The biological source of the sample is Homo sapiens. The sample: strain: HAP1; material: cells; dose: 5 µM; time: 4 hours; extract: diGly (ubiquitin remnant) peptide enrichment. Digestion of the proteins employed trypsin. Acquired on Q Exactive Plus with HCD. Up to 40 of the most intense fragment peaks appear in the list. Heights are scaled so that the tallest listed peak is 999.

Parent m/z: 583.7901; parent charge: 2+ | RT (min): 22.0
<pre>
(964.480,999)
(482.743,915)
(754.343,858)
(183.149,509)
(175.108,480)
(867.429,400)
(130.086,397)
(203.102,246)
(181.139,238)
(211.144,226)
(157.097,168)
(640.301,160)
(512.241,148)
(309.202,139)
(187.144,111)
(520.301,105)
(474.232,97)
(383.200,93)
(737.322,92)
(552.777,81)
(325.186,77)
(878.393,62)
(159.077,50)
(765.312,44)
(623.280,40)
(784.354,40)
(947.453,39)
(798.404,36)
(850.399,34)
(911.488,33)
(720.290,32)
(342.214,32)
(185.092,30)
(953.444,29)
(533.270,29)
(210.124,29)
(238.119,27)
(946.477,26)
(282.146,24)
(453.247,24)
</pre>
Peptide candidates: {"TTPLNQESDR(+6.02)": "secure, 99%"}
Mods: a heavy SILAC label on R10 | Mass error: -1.2 ppm | Matched intensity: 80% | Bonds covered: 8 of 9 | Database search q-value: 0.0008 | Order taken from the database: S8-D9
Identified fragments: 181.14 y1; 383.20 y3; 512.24 y4; 640.30 y5; 754.34 y6; 867.43 y7; 964.48 y8; 482.74 y8++; 533.27 y9++; 203.10 b2; 623.28 y5-NH3; 737.32 y6-NH3; 850.40 y7-NH3; 946.48 y8-H2O; 947.45 y8-NH3; 474.23 y8-NH3++; 185.09 b2-H2O; 282.15 b3-H2O; 175.11 a2; 183.15 PL-CO internal; 211.14 PL internal; 325.19 PLN internal; 453.25 PLNQ internal